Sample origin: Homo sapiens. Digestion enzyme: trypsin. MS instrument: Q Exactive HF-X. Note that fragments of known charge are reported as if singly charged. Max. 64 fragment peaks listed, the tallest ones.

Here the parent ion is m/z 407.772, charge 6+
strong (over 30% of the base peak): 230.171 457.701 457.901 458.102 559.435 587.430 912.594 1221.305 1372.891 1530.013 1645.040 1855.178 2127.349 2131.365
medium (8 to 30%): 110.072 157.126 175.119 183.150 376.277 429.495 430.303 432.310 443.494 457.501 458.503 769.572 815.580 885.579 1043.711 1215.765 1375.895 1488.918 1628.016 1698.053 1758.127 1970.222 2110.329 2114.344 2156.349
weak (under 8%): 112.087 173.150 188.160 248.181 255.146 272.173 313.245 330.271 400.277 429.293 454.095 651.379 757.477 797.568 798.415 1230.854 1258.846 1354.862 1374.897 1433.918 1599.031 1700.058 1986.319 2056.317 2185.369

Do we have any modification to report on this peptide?
Yes. The peptide carries the following: a TMT 6/10/11-plex tag on the N-terminus, a TMT 6/10/11-plex tag on K1, deamidation on N4, a TMT 6/10/11-plex tag on K5, a TMT 6/10/11-plex tag on K8 and a TMT 6/10/11-plex tag on K9.

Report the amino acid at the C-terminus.
Arginine [R].

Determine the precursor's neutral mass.
2440.588 Da, which is the difference m/z − 1.00728 multiplied by 6.

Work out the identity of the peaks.
230.171 cleaved tag; 1530.013 y7; 1221.305 p++; 1855.178 y10; 912.594 b4; 559.435 a1; 1645.040 y8; 587.430 b1; 1043.711 y5; 1758.127 y9; 175.119 y1; 1628.016 y8-NH3; 769.572 a3; 272.173 y2; 255.146 y2-NH3; 797.568 b3; 112.087 R-NH3 immonium

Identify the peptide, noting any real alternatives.
[TMT6plex]-K[TMT6plex]PLN[Deamidated]K[TMT6plex]EGK[TMT6plex]K[TMT6plex]PR
Confidence: 99%

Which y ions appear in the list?
y1, y2, y5, y7, y8, y9 and y10.